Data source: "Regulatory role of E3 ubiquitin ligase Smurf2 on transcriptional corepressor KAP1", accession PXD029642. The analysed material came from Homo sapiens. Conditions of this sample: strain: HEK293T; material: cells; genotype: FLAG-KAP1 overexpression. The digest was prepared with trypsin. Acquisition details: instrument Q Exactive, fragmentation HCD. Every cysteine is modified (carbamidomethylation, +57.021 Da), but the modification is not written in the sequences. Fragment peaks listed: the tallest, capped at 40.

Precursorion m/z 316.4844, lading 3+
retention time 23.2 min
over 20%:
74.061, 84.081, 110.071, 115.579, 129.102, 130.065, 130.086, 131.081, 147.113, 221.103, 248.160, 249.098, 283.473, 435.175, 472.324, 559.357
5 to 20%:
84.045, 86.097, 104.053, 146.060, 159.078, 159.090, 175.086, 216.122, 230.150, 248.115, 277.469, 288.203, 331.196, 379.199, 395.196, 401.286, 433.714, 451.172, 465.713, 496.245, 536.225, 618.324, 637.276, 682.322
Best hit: QHWTM[+15.9949]TK
How sure: very high
Theoretical neutral mass: 946.4331 Da; Error: -1.8 ppm; Bonds covered: 5 of 6; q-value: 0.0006; Source protein: Transcription intermediary factor 1-beta (TRIM28, Q13263); Stretches of unproven order: Q1-H2
Interpreted peaks: 74.06 = y1++, 84.05 = imm(Q-NH3), 84.08 = imm(K-NH3), 104.05 = imm(M), 110.07 = imm(H), 115.58 = y2-H2O++, 129.10 = y1-H2O, 130.09 = y1-NH3, 147.11 = y1, 159.09 = imm(W), 230.15 = y2-H2O, 248.12 = b2-H2O, 248.16 = y2, 249.10 = b2-NH3, 331.20 = y3-CH4SO, 395.20 = y3, 435.18 = b3-NH3, 496.25 = y4, 536.23 = b4-NH3, 618.32 = y5-CH4SO, 682.32 = y5